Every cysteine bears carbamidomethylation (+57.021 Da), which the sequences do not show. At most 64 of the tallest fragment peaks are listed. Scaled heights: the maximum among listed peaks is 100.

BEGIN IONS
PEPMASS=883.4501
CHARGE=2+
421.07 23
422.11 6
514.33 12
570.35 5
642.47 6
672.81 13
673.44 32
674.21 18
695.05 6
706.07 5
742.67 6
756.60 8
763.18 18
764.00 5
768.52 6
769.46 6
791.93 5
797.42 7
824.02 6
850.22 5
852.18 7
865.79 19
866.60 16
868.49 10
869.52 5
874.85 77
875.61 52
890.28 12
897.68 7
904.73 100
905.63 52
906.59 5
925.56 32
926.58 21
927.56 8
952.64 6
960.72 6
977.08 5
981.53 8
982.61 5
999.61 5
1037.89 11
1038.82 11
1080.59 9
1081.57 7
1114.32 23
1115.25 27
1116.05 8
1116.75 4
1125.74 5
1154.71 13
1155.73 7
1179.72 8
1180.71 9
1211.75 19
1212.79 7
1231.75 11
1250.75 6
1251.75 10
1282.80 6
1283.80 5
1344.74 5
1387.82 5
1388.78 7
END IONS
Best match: QLHHAVVLAYGAESDR - high
Modifications: none | Chemical formula: C77H120N24O24 | Mass error: -2.9 ppm | Bond coverage: 8 of 15 | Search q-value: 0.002 | From protein: NADPH:adrenodoxin oxidoreductase, mitochondrial (CHLRE_13g562550v5, A0A2K3CZ17) | Precursor neutral mass: 1764.886 Da | Order not fixed by the main ion series: Q1-L2, Y10-R16
Ion assignments: 570.35 -> b5-NH3, 763.18 -> y14++, 768.52 -> b7-NH3, 797.42 -> y7, 850.22 -> y8-H2O, 868.49 -> y8, 869.52 -> y8 iso1, 874.85 -> p-H2O++, 952.64 -> b9-NH3, 981.53 -> y9, 982.61 -> y9 iso1, 1080.59 -> y10, 1081.57 -> y10 iso1, 1179.72 -> y11, 1250.75 -> y12, 1387.82 -> y13

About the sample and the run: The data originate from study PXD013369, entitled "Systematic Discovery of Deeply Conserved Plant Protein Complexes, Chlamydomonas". The sample was prepared from Chlamydomonas reinhardtii. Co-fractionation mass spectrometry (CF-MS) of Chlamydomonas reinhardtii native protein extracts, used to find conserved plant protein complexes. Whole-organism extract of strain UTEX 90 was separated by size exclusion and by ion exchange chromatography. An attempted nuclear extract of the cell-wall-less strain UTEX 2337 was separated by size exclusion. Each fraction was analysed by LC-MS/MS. The digestion used trypsin. Fragment m/z values are accurate only to about 0.5.